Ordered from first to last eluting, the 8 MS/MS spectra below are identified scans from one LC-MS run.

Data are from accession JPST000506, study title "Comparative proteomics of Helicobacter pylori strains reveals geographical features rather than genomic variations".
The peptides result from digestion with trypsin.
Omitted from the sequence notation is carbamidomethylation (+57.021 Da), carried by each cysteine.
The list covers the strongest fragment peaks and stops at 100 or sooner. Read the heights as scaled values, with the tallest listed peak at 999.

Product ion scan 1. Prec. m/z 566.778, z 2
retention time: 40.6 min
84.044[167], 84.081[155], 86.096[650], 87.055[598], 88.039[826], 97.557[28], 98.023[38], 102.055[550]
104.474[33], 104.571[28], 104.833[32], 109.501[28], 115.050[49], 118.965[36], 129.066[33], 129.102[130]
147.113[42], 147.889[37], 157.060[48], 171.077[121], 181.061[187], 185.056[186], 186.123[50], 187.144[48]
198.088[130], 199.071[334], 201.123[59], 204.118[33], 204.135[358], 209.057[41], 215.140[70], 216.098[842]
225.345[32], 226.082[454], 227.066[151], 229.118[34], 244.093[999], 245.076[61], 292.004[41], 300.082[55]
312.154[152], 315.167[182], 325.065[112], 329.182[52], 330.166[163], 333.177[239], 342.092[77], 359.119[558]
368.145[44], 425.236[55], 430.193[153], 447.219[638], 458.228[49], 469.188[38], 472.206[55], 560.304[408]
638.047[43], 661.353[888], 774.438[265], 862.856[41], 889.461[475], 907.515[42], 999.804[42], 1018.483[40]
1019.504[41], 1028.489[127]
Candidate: NEDITINEGK
Confidence: 99%
Other possibilities: none
Elemental formula: C46H77N13O20
Precursor neutral mass: 1131.541 Da
Fragment ions: 84.044: imm(E-H2O); 84.081: imm(K-NH3); 86.096: imm(L/I); 87.055: a1; 88.039: imm(D); 102.055: imm(E); 129.102: y1-H2O; 147.113: y1; 186.123: y2-H2O; 187.144: int IT-CO; 201.123: int DI-CO; 204.135: y2; 215.140: int IT; 216.098: a2; 226.082: b2-H2O; 227.066: b2-NH3; 229.118: int DI; 244.093: b2; 245.076: int ED; 312.154: int DIT-H2O; 315.167: y3-H2O; 329.182: int TIN; 330.166: int DIT; 333.177: y3; 342.092: b3-NH3; 359.119: b3; 430.193: y4-NH3; 447.219: y4; 458.228: int TINE; 472.206: b4; 560.304: y5; 661.353: y6; 774.438: y7; 889.461: y8

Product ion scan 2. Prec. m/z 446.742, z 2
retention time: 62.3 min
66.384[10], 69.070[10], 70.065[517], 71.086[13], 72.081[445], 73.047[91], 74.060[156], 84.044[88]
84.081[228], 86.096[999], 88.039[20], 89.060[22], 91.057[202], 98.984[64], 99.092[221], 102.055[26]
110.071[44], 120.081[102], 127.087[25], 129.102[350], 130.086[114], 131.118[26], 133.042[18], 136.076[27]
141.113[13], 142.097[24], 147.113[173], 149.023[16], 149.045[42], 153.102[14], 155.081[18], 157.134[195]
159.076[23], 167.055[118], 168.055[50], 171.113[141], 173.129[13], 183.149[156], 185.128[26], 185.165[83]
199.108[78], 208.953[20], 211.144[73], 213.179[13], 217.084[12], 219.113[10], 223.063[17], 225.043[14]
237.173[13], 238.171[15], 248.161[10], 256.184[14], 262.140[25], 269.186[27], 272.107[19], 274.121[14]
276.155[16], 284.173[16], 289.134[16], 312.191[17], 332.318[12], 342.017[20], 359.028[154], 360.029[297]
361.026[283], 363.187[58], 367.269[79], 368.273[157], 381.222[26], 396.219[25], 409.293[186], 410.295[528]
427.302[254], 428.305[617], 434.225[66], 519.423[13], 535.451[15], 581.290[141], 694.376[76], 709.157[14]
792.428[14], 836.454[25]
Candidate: TPLFASEK
Confidence: 99%
Other possibilities: none
Elemental formula: C41H65N9O13
Precursor neutral mass: 891.469 Da
Fragment ions: 70.065: imm(P); 74.060: a1; 84.044: imm(E-H2O); 84.081: imm(K-NH3); 86.096: imm(L/I); 102.055: imm(E); 120.081: imm(F); 129.102: y1-H2O; 130.086: y1-NH3; 147.113: y1; 171.113: a2; 199.108: b2; 276.155: y2; 312.191: b3; 363.187: y3; 396.219: y7++; 434.225: y4; 581.290: y5; 694.376: y6

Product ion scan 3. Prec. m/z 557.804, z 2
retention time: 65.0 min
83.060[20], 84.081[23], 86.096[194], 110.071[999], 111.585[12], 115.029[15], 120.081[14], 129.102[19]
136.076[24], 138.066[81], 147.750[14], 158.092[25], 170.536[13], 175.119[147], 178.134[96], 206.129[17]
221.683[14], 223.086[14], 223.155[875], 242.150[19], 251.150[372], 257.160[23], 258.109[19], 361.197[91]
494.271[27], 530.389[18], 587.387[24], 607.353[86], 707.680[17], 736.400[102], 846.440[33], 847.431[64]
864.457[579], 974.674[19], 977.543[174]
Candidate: HIQELGYVR
Confidence: 99%
Other possibilities: none
Elemental formula: C50H79N15O14
Precursor neutral mass: 1113.593 Da
Fragment ions: 86.096: imm(L/I); 110.071: imm(H); 136.076: imm(Y); 158.092: y1-NH3; 175.119: y1; 223.155: a2; 242.150: int IQ; 251.150: b2; 257.160: y2-NH3; 258.109: int QE; 361.197: b3-H2O; 494.271: y4; 607.353: y5; 736.400: y6; 846.440: y7-H2O; 847.431: y7-NH3; 864.457: y7; 977.543: y8

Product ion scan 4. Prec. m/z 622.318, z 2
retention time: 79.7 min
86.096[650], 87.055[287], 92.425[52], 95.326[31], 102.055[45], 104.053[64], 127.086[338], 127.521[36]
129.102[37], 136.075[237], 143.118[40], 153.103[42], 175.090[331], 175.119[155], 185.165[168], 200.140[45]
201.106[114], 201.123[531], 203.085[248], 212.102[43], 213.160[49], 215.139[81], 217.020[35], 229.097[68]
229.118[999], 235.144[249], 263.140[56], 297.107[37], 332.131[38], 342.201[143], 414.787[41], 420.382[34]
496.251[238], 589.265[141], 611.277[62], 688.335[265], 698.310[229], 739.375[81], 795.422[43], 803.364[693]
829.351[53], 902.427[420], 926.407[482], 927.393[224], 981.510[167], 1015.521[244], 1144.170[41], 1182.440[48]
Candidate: VEIVDVNNGER
Confidence: 99%
Other possibilities: none
Elemental formula: C51H86N16O20
Precursor neutral mass: 1242.621 Da
Fragment ions: 86.096: imm(L/I); 87.055: imm(N); 102.055: imm(E); 175.119: y1; 185.165: int IV-CO; 201.123: a2; 213.160: int IV; 229.118: b2; 342.201: b3; 589.265: y5; 688.335: y6; 803.364: y7; 902.427: y8; 1015.521: y9
Probably mixed in: AMNPMSDGYTR (2+), giving 203.085: b2; 496.251: y4; 611.277: y5; 698.310: y6; 829.351: y7; 926.407: y8

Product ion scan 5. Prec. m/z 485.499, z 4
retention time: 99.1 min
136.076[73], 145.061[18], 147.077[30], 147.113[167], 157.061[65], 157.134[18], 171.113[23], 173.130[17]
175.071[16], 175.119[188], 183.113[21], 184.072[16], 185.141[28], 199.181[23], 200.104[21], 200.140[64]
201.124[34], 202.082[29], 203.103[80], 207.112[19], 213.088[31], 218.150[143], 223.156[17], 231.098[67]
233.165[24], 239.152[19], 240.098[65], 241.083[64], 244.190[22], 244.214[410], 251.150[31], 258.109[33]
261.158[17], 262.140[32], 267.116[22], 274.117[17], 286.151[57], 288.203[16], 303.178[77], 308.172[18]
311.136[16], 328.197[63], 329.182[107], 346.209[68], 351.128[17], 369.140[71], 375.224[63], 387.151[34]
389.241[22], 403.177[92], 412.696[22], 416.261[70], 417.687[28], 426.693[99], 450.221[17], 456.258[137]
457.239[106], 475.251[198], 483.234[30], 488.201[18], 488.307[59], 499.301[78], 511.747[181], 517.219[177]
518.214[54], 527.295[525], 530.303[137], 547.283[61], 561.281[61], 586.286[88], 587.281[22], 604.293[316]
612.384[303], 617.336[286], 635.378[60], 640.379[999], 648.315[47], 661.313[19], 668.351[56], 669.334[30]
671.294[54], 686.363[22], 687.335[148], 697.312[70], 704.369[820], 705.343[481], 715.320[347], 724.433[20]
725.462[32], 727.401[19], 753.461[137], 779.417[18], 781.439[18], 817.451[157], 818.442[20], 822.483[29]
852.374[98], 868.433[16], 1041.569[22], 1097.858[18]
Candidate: RMDNPTHLGVITEEQAK
Confidence: 99%
Other possibilities: none
Elemental formula: C81H135N25O28S
Precursor neutral mass: 1937.967 Da
Fragment ions: 147.113: y1; 200.140: y2-H2O; 201.124: y2-NH3; 218.150: y2; 308.172: int HLG; 328.197: y3-H2O; 329.182: y3-NH3; 346.209: y3; 369.140: int EEQ-H2O; 387.151: int EEQ; 403.177: b3; 417.687: b7-H2O++; 426.693: b7++; 457.239: y4-H2O; 475.251: y4; 483.234: b8++; 488.201: int TEEQ; 511.747: b9++; 517.219: b4; 561.281: b10++; 586.286: y5-H2O; 604.293: y5; 668.351: b12++; 687.335: y6-H2O; 697.312: b6-H2O; 705.343: y6; 715.320: b6; 852.374: b7
Probably mixed in: VRAEAIISSNIQR (3+), giving 175.119: y1; 303.178: y2; 416.261: y3; 456.258: b4; 527.295: b5; 530.303: y4; 617.336: y5; 640.379: b6; 704.369: y6; 753.461: b7; 817.451: y7; 1041.569: b10

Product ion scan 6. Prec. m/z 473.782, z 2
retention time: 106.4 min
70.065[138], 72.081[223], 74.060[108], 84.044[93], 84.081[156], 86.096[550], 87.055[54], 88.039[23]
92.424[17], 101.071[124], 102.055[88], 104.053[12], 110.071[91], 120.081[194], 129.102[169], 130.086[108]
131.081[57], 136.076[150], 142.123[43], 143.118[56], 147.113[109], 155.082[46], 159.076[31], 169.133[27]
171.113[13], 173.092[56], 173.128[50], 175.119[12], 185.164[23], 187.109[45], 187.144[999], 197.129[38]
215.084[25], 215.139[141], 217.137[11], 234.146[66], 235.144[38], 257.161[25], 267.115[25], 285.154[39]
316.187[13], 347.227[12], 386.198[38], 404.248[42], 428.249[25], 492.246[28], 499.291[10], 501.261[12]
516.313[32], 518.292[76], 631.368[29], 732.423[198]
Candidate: TITINGLSK
Confidence: 99%
Other possibilities: none
Elemental formula: C41H75N11O14
Precursor neutral mass: 945.549 Da
Fragment ions: 74.060: a1; 84.081: imm(K-NH3); 86.096: imm(L/I); 87.055: imm(N); 129.102: y1-H2O; 130.086: y1-NH3; 143.118: int GL-CO; 147.113: y1; 171.113: int GL; 187.144: a2; 197.129: b2-H2O; 215.139: b2; 234.146: y2; 285.154: int ING; 316.187: b3; 347.227: y3; 404.248: y4; 501.261: y5-NH3; 518.292: y5; 631.368: y6; 732.423: y7

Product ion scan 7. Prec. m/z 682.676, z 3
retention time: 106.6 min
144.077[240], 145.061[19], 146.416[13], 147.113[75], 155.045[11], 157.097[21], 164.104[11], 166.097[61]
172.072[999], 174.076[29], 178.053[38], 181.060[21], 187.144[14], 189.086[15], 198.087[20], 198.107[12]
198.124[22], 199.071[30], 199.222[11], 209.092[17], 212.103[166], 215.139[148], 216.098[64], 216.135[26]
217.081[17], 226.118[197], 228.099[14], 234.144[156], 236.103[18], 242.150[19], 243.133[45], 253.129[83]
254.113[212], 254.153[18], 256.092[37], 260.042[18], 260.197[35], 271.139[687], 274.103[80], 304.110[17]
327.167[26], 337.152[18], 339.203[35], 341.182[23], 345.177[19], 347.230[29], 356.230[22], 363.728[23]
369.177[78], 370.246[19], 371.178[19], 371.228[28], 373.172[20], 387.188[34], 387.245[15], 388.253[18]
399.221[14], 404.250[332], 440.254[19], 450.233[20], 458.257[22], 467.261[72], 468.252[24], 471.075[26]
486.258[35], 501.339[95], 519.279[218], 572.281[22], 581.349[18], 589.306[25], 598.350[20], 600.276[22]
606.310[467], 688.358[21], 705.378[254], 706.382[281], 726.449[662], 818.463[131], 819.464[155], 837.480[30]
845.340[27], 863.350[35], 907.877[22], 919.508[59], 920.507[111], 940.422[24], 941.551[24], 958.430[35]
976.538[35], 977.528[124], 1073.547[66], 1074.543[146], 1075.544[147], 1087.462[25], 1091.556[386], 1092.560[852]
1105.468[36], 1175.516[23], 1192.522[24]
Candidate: IEGYHTSTSESQPQLQLK
Confidence: 90%
Other possibilities: none
Elemental formula: C88H140N24O32
Precursor neutral mass: 2045.006 Da
Fragment ions: 147.113: y1; 215.139: a2; 243.133: b2; 260.197: y2; 363.728: y6++; 370.246: y3-H2O; 371.228: y3-NH3; 388.253: y3; 501.339: y4; 572.281: a5; 600.276: b5; 726.449: y6; 837.480: y7-NH3; 941.551: y8; 958.430: b9-H2O; 1087.462: b10-H2O; 1105.468: b10; 1192.522: b11

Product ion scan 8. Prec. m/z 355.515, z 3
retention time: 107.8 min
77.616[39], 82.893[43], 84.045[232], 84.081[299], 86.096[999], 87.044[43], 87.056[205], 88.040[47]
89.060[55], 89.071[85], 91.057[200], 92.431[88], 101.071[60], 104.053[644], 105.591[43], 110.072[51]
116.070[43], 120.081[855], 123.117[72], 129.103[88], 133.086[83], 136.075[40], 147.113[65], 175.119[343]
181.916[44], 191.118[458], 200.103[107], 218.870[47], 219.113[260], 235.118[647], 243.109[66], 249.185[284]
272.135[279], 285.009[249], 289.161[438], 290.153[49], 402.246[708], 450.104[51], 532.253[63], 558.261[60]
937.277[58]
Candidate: AFAQNMLNR
Confidence: 99%
Other possibilities: none
Elemental formula: C45H73N15O13S
Precursor neutral mass: 1063.523 Da
Fragment ions: 84.045: imm(Q-NH3); 86.096: imm(L/I); 87.056: imm(N); 101.071: imm(Q); 104.053: imm(M); 120.081: imm(F); 175.119: y1; 191.118: a2; 200.103: int AQ; 219.113: b2; 243.109: int QN; 272.135: b3-H2O; 289.161: y2; 290.153: b3; 402.246: y3; 532.253: b5